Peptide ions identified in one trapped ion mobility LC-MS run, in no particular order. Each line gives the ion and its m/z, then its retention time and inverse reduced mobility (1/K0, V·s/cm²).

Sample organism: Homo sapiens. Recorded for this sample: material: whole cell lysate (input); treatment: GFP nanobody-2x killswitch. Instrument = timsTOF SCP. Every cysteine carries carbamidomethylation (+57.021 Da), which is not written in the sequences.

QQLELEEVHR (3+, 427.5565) RT 22.1 min; 1/K0 = 0.732
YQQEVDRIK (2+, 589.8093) RT 13.8 min; 1/K0 = 0.912
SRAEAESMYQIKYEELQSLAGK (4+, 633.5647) RT 38.0 min; 1/K0 = 0.884
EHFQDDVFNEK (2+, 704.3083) RT 24.4 min; 1/K0 = 0.979
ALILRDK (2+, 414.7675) RT 17.1 min; 1/K0 = 0.785
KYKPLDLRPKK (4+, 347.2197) RT 13.6 min; 1/K0 = 0.692
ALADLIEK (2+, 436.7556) RT 32.7 min; 1/K0 = 0.782
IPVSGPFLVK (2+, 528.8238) RT 39.6 min; 1/K0 = 0.851
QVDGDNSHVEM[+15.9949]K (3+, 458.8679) RT 10.7 min; 1/K0 = 0.773
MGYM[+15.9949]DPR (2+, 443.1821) RT 13.9 min; 1/K0 = 0.801
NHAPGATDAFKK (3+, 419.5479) RT 12.1 min; 1/K0 = 0.757
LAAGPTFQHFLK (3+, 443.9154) RT 36.2 min; 1/K0 = 0.781
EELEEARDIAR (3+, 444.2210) RT 19.7 min; 1/K0 = 0.742
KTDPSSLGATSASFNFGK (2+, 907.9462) RT 32.3 min; 1/K0 = 1.109
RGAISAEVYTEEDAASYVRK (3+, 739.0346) RT 29.1 min; 1/K0 = 0.993
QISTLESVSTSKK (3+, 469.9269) RT 18.9 min; 1/K0 = 0.796
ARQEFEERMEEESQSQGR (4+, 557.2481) RT 18.2 min; 1/K0 = 0.827
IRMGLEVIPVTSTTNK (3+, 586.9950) RT 39.0 min; 1/K0 = 0.803